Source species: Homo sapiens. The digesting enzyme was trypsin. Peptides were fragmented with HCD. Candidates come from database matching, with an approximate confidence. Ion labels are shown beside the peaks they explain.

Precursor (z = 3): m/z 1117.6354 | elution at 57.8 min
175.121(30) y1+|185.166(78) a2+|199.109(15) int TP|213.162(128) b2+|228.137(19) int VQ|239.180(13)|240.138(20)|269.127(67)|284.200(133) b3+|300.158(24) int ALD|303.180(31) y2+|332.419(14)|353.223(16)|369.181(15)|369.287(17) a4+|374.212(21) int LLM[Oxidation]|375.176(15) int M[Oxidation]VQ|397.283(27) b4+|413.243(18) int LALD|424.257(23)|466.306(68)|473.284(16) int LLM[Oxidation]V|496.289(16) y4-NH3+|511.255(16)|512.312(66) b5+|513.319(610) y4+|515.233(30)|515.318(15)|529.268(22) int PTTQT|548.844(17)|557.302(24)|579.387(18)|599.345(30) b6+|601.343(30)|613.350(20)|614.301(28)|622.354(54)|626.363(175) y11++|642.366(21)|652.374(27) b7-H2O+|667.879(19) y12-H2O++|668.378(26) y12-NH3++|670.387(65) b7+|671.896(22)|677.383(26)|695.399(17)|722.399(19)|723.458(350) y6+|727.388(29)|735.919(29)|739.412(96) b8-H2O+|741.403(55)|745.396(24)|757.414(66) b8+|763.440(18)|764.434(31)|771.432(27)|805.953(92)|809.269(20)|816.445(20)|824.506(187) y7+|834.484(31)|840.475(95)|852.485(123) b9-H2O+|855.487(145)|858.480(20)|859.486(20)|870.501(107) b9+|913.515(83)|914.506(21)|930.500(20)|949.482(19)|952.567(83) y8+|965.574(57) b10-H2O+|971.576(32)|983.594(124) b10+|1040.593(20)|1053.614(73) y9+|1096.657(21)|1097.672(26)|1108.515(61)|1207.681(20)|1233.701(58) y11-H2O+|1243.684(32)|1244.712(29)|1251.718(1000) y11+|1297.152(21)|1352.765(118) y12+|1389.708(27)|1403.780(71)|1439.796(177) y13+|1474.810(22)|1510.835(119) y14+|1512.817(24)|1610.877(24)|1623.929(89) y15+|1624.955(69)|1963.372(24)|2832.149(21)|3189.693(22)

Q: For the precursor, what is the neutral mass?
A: 3349.884 Da, calculated as (m/z − 1.00728) × 3.

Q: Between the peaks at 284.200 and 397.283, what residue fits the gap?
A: For a gap of 113.083, the match is leucine or isoleucine (L/I), with residue mass 113.084.

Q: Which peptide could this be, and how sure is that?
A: VLALDSASILLM[Oxidation]VQGTVIASTPTTQTPIPLQR
Match probability: 99%
Competing matches: nothing close